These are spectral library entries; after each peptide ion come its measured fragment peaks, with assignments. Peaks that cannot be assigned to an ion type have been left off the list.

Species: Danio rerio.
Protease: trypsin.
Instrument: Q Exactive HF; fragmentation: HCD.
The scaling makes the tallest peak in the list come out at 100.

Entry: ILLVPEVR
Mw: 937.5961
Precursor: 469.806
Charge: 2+
m/z  height  ion
175.1187  22  y1+
199.1805  52  a2+
227.1753  60  b2+
274.1892  21  y2+
340.2587  14  b3+
500.2848  64  y4+
599.3536  36  y5+
712.4374  100  y6+
$$$$
Match confidence: very high, 99%

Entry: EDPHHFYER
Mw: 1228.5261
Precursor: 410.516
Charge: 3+
m/z  height  ion
175.1189  47  y1+
304.1622  25  y2+
329.1597  100  y7+++
376.1788  29  y5++
404.5082  35  precursor-H2O+++
444.7060  83  y6++
467.2234  35  y3+
614.2905  50  y4+
751.3498  71  y5+
$$$$
Match confidence: very high, 99%

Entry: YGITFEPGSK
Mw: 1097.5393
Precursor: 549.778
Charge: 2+
m/z  height  ion
221.0917  38  b2+
388.2191  100  y4+
664.3319  34  y6+
765.3772  70  y7+
935.4808  21  y9+
$$$$
Match confidence: very high, 99%